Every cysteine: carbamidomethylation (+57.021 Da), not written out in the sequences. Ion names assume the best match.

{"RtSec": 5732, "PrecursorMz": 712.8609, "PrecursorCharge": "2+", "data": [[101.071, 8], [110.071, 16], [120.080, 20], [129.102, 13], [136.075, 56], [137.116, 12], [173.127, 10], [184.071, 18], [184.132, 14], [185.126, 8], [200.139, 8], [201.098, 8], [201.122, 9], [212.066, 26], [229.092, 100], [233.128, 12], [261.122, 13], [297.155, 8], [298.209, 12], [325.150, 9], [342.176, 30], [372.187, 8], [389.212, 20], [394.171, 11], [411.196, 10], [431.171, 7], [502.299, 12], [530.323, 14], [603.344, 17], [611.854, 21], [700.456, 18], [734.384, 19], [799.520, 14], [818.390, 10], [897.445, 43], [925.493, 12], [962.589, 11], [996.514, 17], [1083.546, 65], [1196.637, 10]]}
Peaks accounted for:
ion	m/z
y3 +NQK	389.212
y4 +L	502.299
y5 +T	603.344
y6 +M	734.384
y7 +Y	897.445
y8 +V	996.514
y9 +S	1083.546
y10 +I	1196.637
b2 +NN	229.092
b3 +I	342.176
y1-H2O	129.102
y3-NH3	372.187
b2-NH3	212.066
b3-NH3	325.150
b4-H2O	411.196
a2	201.098
int IS-CO	173.127
int IS	201.122
imm(Q)	101.071
imm(Y)	136.075
Best match: NNISVYMTLNQK
Confidence: 0.99
PTMs: none | Elemental formula: C61H101N17O20S | Error: -4.0 ppm | Share of listed intensity explained: 65% | Organism: Homo sapiens | Observed mass: 1423.707 Da

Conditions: The sample analysed here came from Homo sapiens. Subcellular fractionation (cytosol, nucleus, chromatin); SILAC light/medium/heavy mixed 1:1:1; methanol/chloroform precipitation; Lys-C/trypsin digestion; peptide fractionation into 12 fractions; EASY nLC-II C18 100 min gradient; Q Exactive top-10 HCD DDA. Conditions of this sample: material: cultured cells; method: SILAC triplex (light, medium, heavy), Q Exactive HCD DDA; mixed cell types: embryonic stem cells, embryonic stem cell-derived MSC, bone marrow-derived MSC; extract: chromatin-bound protein fraction; fraction: 11. Peptides were generated by digestion with trypsin. The experiment used HCD for fragmentation.